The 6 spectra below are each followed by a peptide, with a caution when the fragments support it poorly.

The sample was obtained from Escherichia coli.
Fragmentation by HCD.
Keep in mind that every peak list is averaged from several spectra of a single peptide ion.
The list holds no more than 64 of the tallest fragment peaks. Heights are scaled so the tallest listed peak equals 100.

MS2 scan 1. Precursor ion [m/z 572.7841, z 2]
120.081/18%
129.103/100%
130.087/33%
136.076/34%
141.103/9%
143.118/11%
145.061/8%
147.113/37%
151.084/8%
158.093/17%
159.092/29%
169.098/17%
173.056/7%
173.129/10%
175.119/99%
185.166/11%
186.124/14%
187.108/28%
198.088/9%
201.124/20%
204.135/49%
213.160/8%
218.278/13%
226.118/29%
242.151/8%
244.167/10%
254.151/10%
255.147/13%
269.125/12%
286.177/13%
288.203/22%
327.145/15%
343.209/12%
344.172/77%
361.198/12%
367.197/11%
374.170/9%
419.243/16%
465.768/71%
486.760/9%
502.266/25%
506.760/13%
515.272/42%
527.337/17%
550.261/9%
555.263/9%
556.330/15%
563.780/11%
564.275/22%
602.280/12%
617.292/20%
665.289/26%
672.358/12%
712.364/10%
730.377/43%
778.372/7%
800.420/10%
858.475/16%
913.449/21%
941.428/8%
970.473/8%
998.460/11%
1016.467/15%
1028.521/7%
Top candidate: DGNKLDLYGK plus a sodium ion in place of a proton (+21.982 Da), site not determined (near certain)
Marked peaks:
120.081/18% <unknown>
129.103/100% <y1-18>
130.087/33% <y1-17>
136.076/34% <Y immonium>
141.103/9% <unknown>
143.118/11% <unknown>
145.061/8% <a2>
147.113/37% <y1>
151.084/8% <unknown>
158.093/17% <unknown>
159.092/29% <unknown>
169.098/17% <unknown>
173.056/7% <b2>
173.129/10% <unknown>
175.119/99% <unknown>
185.166/11% <unknown>
186.124/14% <y2-18>
187.108/28% <y2-17>
198.088/9% <unknown>
201.124/20% <unknown>
204.135/49% <y2>
213.160/8% <unknown>
218.278/13% <unknown>
226.118/29% <unknown>
242.151/8% <unknown>
244.167/10% <unknown>
254.151/10% <unknown>
255.147/13% <unknown>
269.125/12% <unknown>
286.177/13% <unknown>
288.203/22% <unknown>
327.145/15% <unknown>
343.209/12% <unknown>
344.172/77% <unknown>
361.198/12% <unknown>
367.197/11% <y3>
374.170/9% <unknown>
419.243/16% <unknown>
465.768/71% <unknown>
486.760/9% <y8^2>
502.266/25% <unknown>
506.760/13% <y9-17^2>
515.272/42% <y9^2>
527.337/17% <unknown>
550.261/9% <unknown>
555.263/9% <unknown>
556.330/15% <unknown>
563.780/11% <precursor-18^2>
564.275/22% <precursor-17^2>
602.280/12% <unknown>
617.292/20% <y5>
665.289/26% <b6>
672.358/12% <unknown>
712.364/10% <y6-18>
730.377/43% <y6>
778.372/7% <b7>
800.420/10% <unknown>
858.475/16% <y7>
913.449/21% <a8>
941.428/8% <b8>
970.473/8% <a9>
998.460/11% <b9>
1016.467/15% <unknown>
1028.521/7% <unknown>

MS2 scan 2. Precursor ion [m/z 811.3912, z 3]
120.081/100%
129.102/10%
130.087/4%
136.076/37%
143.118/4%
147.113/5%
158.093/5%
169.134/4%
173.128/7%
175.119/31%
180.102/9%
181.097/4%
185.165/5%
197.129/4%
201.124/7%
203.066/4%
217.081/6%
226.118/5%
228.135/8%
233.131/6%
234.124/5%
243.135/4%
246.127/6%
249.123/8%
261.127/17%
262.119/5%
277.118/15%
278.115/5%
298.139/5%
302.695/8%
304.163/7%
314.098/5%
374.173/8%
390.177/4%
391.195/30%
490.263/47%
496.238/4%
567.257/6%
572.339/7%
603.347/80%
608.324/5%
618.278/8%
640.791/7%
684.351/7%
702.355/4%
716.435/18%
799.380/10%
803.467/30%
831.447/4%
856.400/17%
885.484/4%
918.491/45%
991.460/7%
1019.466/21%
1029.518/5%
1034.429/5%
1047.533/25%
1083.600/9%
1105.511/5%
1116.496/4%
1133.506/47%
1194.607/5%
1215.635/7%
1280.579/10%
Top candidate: VA(me3)FM(ox)PWNGYNFEDSILVSER (likely); else VA(me3)FMPW(ox)NGYNFEDSILVSER (long shot)
Too few site-determining ions to place the modification firmly.
Taxon: Escherichia coli
Marked peaks (top candidate):
120.081/100% <F immonium>
129.102/10% <unknown>
130.087/4% <unknown>
136.076/37% <Y immonium>
143.118/4% <unknown>
147.113/5% <unknown>
158.093/5% <y1-17>
169.134/4% <unknown>
173.128/7% <internal SI-28>
175.119/31% <y1>
180.102/9% <unknown>
181.097/4% <unknown>
185.165/5% <a2>
197.129/4% <unknown>
201.124/7% <internal SI>
203.066/4% <internal DS>
217.081/6% <internal SE>
226.118/5% <unknown>
228.135/8% <unknown>
233.131/6% <unknown>
234.124/5% <internal NF-28>
243.135/4% <unknown>
246.127/6% <unknown>
249.123/8% <internal FE-28>
261.127/17% <unknown>
262.119/5% <internal NF>
277.118/15% <internal FE>
278.115/5% <internal YN>
298.139/5% <unknown>
302.695/8% <unknown>
304.163/7% <y2>
314.098/5% <unknown>
374.173/8% <unknown>
390.177/4% <unknown>
391.195/30% <y3>
490.263/47% <y4>
496.238/4% <unknown>
567.257/6% <unknown>
572.339/7% <unknown>
603.347/80% <y5>
608.324/5% <unknown>
618.278/8% <internal PWNGY>
640.791/7% <unknown>
684.351/7% <unknown>
702.355/4% <unknown>
716.435/18% <y6>
799.380/10% <unknown>
803.467/30% <y7>
831.447/4% <unknown>
856.400/17% <unknown>
885.484/4% <unknown>
918.491/45% <y8>
991.460/7% <unknown>
1019.466/21% <unknown>
1029.518/5% <y9-18>
1034.429/5% <unknown>
1047.533/25% <y9>
1083.600/9% <unknown>
1105.511/5% <unknown>
1116.496/4% <unknown>
1133.506/47% <unknown>
1194.607/5% <y10>
1215.635/7% <unknown>
1280.579/10% <unknown>

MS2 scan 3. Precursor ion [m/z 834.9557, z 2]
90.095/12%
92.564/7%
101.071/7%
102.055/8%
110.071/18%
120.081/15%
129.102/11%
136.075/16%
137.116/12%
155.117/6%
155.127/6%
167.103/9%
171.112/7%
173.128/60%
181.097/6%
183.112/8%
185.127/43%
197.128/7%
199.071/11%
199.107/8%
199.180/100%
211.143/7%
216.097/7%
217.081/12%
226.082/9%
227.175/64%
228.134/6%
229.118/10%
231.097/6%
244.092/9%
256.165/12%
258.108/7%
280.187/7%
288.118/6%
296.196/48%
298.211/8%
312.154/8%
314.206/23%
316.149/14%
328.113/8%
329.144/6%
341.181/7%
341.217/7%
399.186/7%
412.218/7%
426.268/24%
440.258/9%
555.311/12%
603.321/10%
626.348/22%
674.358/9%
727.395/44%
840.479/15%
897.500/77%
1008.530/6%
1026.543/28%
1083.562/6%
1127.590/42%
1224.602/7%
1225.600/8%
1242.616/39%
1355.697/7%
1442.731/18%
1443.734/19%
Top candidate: ILSIDTEGLTAEQIR(+10) (near certain)
Calculated monoisotopic mass: 1667.8969 Da
Intensity explained: 69%
Taxon: Escherichia coli
Marked peaks:
90.095/12% <unknown>
92.564/7% <unknown>
101.071/7% <Q immonium>
102.055/8% <E immonium>
110.071/18% <unknown>
120.081/15% <unknown>
129.102/11% <unknown>
136.075/16% <unknown>
137.116/12% <unknown>
155.117/6% <unknown>
155.127/6% <unknown>
167.103/9% <unknown>
171.112/7% <internal GL>
173.128/60% <unknown>
181.097/6% <unknown>
183.112/8% <unknown>
185.127/43% <y1>
197.128/7% <unknown>
199.071/11% <internal DT-18>
199.107/8% <unknown>
199.180/100% <a2>
211.143/7% <unknown>
216.097/7% <unknown>
217.081/12% <internal DT>
226.082/9% <unknown>
227.175/64% <b2>
228.134/6% <unknown>
229.118/10% <internal ID>
231.097/6% <internal TE>
244.092/9% <unknown>
256.165/12% <unknown>
258.108/7% <internal EQ>
280.187/7% <unknown>
288.118/6% <internal TEG>
296.196/48% <b3-18>
298.211/8% <y2>
312.154/8% <unknown>
314.206/23% <b3>
316.149/14% <internal SID>
328.113/8% <unknown>
329.144/6% <internal AEQ>
341.181/7% <unknown>
341.217/7% <unknown>
399.186/7% <unknown>
412.218/7% <unknown>
426.268/24% <y3>
440.258/9% <unknown>
555.311/12% <y4>
603.321/10% <unknown>
626.348/22% <y5>
674.358/9% <unknown>
727.395/44% <y6>
840.479/15% <y7>
897.500/77% <y8>
1008.530/6% <y9-18>
1026.543/28% <y9>
1083.562/6% <unknown>
1127.590/42% <y10>
1224.602/7% <y11-18>
1225.600/8% <y11-18+i>
1242.616/39% <y11>
1355.697/7% <y12>
1442.731/18% <y13>
1443.734/19% <y13+i>

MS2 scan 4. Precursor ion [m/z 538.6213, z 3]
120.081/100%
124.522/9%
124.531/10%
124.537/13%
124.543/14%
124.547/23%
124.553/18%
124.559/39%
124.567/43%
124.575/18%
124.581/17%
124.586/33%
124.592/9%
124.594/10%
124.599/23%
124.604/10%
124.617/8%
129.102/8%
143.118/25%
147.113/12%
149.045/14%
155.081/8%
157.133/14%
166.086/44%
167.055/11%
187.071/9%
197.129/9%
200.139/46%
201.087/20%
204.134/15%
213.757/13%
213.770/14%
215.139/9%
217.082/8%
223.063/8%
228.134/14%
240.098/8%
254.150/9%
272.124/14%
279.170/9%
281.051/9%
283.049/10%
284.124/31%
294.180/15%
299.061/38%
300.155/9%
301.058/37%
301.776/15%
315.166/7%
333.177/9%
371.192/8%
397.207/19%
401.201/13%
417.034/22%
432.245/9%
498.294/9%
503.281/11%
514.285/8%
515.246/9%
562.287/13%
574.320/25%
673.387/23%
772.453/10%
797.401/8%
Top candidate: (cam)-GLTDAAQQVVAAVEGK (very likely); else GLTD(cam)AAQQVVAAVEGK (long shot)
Too few site-determining ions to place the modification firmly.
Calculated monoisotopic mass: 1612.8420 Da
Intensity explained: 18%
Taxon: Escherichia coli
Marked peaks (top candidate):
120.081/100% <unknown>
124.522/9% <unknown>
124.531/10% <unknown>
124.537/13% <unknown>
124.543/14% <unknown>
124.547/23% <unknown>
124.553/18% <unknown>
124.559/39% <unknown>
124.567/43% <unknown>
124.575/18% <unknown>
124.581/17% <unknown>
124.586/33% <unknown>
124.592/9% <unknown>
124.594/10% <unknown>
124.599/23% <unknown>
124.604/10% <unknown>
124.617/8% <unknown>
129.102/8% <y1-18>
143.118/25% <unknown>
147.113/12% <y1>
149.045/14% <unknown>
155.081/8% <unknown>
157.133/14% <unknown>
166.086/44% <unknown>
167.055/11% <unknown>
187.071/9% <unknown>
197.129/9% <unknown>
200.139/46% <a2>
201.087/20% <unknown>
204.134/15% <y2>
213.757/13% <unknown>
213.770/14% <unknown>
215.139/9% <unknown>
217.082/8% <unknown>
223.063/8% <unknown>
228.134/14% <b2>
240.098/8% <unknown>
254.150/9% <unknown>
272.124/14% <unknown>
279.170/9% <unknown>
281.051/9% <unknown>
283.049/10% <unknown>
284.124/31% <unknown>
294.180/15% <unknown>
299.061/38% <unknown>
300.155/9% <unknown>
301.058/37% <unknown>
301.776/15% <unknown>
315.166/7% <y3-18>
333.177/9% <y3>
371.192/8% <unknown>
397.207/19% <unknown>
401.201/13% <unknown>
417.034/22% <unknown>
432.245/9% <y4>
498.294/9% <unknown>
503.281/11% <y5>
514.285/8% <unknown>
515.246/9% <b5>
562.287/13% <unknown>
574.320/25% <y6>
673.387/23% <y7>
772.453/10% <y8>
797.401/8% <unknown>

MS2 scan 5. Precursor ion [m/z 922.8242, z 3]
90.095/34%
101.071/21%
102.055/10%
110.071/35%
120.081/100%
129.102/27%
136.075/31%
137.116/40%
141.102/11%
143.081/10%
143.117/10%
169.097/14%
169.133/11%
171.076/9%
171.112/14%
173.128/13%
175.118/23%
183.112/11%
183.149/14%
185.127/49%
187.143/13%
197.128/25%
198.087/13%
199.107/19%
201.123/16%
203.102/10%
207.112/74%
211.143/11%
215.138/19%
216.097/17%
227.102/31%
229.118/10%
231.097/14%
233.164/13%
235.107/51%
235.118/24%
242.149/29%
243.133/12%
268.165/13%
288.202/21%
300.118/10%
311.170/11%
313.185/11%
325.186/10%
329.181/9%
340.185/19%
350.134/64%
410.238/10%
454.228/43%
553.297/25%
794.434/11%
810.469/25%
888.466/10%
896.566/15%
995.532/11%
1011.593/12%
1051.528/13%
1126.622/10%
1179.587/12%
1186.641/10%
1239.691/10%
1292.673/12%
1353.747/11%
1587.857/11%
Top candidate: SFDFILNTVAAPHNLDDFTTLLK(+8)R(+10) (very likely)
Calculated monoisotopic mass: 2765.4507 Da
Intensity explained: 38%
Taxon: Escherichia coli
Marked peaks:
90.095/34% <unknown>
101.071/21% <unknown>
102.055/10% <unknown>
110.071/35% <H immonium>
120.081/100% <F immonium>
129.102/27% <unknown>
136.075/31% <unknown>
137.116/40% <unknown>
141.102/11% <unknown>
143.081/10% <unknown>
143.117/10% <unknown>
169.097/14% <unknown>
169.133/11% <unknown>
171.076/9% <unknown>
171.112/14% <unknown>
173.128/13% <unknown>
175.118/23% <unknown>
183.112/11% <unknown>
183.149/14% <unknown>
185.127/49% <y1>
187.143/13% <unknown>
197.128/25% <unknown>
198.087/13% <unknown>
199.107/19% <unknown>
201.123/16% <unknown>
203.102/10% <unknown>
207.112/74% <a2>
211.143/11% <unknown>
215.138/19% <unknown>
216.097/17% <unknown>
227.102/31% <unknown>
229.118/10% <unknown>
231.097/14% <unknown>
233.164/13% <unknown>
235.107/51% <b2>
235.118/24% <unknown>
242.149/29% <internal VAA>
243.133/12% <unknown>
268.165/13% <unknown>
288.202/21% <unknown>
300.118/10% <unknown>
311.170/11% <internal LNT-18>
313.185/11% <unknown>
325.186/10% <unknown>
329.181/9% <internal LNT>
340.185/19% <unknown>
350.134/64% <b3>
410.238/10% <unknown>
454.228/43% <unknown>
553.297/25% <unknown>
794.434/11% <y13^2>
810.469/25% <unknown>
888.466/10% <unknown>
896.566/15% <y7>
995.532/11% <unknown>
1011.593/12% <y8>
1051.528/13% <unknown>
1126.622/10% <y9>
1179.587/12% <unknown>
1186.641/10% <unknown>
1239.691/10% <unknown>
1292.673/12% <unknown>
1353.747/11% <y11>
1587.857/11% <y13>

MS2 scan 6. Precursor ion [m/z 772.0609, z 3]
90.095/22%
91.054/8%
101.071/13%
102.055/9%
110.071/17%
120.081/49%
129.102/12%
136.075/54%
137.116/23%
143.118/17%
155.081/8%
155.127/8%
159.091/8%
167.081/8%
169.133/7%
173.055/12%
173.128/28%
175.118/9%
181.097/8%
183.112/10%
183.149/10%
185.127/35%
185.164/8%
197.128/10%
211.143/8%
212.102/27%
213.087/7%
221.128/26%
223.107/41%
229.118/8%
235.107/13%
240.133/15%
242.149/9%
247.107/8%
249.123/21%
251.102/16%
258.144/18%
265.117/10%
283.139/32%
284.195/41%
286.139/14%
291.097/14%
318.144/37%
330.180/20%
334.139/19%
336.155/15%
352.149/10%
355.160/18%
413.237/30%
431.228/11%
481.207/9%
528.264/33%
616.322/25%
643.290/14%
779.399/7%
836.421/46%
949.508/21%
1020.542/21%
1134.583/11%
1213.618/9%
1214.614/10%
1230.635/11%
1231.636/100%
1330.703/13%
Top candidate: DGISYTFSIVPNALGK(+8)DDEVR(+10) (near certain)
Calculated monoisotopic mass: 2313.1608 Da
Intensity explained: 74%
Taxon: Escherichia coli
Marked peaks:
90.095/22% <unknown>
91.054/8% <unknown>
101.071/13% <unknown>
102.055/9% <E immonium>
110.071/17% <unknown>
120.081/49% <F immonium>
129.102/12% <unknown>
136.075/54% <Y immonium>
137.116/23% <unknown>
143.118/17% <unknown>
155.081/8% <unknown>
155.127/8% <unknown>
159.091/8% <unknown>
167.081/8% <unknown>
169.133/7% <internal VP-28>
173.055/12% <b2>
173.128/28% <unknown>
175.118/9% <unknown>
181.097/8% <unknown>
183.112/10% <unknown>
183.149/10% <unknown>
185.127/35% <y1>
185.164/8% <unknown>
197.128/10% <internal VP>
211.143/8% <unknown>
212.102/27% <internal PN>
213.087/7% <unknown>
221.128/26% <internal TF-28>
223.107/41% <internal SY-28>
229.118/8% <internal EV>
235.107/13% <internal FS>
240.133/15% <unknown>
242.149/9% <internal ALG>
247.107/8% <internal YT-18>
249.123/21% <internal TF>
251.102/16% <internal SY>
258.144/18% <a3>
265.117/10% <internal YT>
283.139/32% <internal PNA>
284.195/41% <y2>
286.139/14% <b3>
291.097/14% <unknown>
318.144/37% <internal TFS-18>
330.180/20% <unknown>
334.139/19% <internal SYT-18>
336.155/15% <internal TFS>
352.149/10% <internal SYT>
355.160/18% <b4-18>
413.237/30% <y3>
431.228/11% <unknown>
481.207/9% <unknown>
528.264/33% <y4>
616.322/25% <y11^2>
643.290/14% <y5>
779.399/7% <y6>
836.421/46% <y7>
949.508/21% <y8>
1020.542/21% <y9>
1134.583/11% <y10>
1213.618/9% <y11-18>
1214.614/10% <y11-17>
1230.635/11% <unknown>
1231.636/100% <y11>
1330.703/13% <y12>